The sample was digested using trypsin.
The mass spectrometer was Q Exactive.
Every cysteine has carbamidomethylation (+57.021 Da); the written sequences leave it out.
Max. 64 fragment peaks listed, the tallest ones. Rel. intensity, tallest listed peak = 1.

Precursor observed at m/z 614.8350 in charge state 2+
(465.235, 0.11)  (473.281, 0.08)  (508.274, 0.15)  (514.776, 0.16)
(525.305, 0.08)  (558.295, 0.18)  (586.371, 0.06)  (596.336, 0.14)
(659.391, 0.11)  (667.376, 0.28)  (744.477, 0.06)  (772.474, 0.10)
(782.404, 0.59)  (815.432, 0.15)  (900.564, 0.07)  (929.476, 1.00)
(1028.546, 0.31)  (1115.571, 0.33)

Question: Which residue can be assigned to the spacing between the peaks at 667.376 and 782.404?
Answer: The difference is 115.028, which corresponds to aspartate (D), residue mass 115.027.

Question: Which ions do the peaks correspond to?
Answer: 929.476 (y8), 782.404 (y7), 1115.571 (y10), 1028.546 (y9), 667.376 (y6), 558.295 (y10^2), 514.776 (y9^2), 508.274 (y4-NH3), 596.336 (y5), 465.235 (y8^2), 525.305 (y4)

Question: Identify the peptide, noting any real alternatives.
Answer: LSVFDAASKYK - 99%

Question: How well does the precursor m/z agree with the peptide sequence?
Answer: The calculated m/z equals 614.8322; accordingly, the error equals +4.5 ppm.

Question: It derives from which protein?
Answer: Aconitate hydratase 2, mitochondrial (ACO2, Q94A28), residues 852 to 862 (other genes whose proteins hold it: 2).

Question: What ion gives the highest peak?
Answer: What appears at m/z 929.476 is y8, namely the last 8 residues (FDAASKYK), charge 1+.

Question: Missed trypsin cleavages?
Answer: Yes, 1; the enzyme did not cut after K9.